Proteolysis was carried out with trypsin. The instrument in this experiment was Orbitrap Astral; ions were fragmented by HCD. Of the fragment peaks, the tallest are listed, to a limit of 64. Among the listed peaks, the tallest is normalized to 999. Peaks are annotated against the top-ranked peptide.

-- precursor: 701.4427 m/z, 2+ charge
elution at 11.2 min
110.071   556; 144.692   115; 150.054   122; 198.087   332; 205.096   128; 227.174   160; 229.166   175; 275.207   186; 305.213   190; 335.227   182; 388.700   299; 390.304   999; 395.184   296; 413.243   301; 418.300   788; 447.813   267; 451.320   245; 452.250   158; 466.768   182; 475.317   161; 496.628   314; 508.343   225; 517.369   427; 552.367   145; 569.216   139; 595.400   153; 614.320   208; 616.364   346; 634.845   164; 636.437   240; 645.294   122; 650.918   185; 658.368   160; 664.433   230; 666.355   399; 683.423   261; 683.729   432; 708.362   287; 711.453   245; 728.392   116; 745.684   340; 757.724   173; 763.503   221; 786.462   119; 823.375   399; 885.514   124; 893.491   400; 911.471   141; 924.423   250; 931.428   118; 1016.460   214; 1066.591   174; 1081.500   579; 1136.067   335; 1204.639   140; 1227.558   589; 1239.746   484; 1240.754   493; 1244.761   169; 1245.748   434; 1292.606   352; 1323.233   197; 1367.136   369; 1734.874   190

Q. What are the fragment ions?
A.
305.213  tag ion
390.304  a1
418.300  b1
451.320  y1
508.343  y2
517.369  b2
636.437  a3
664.433  b3
763.503  b4
885.514  y5

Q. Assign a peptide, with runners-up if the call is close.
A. (+304.21)-LVFVMGK(+304.21)
Est. probability: 98%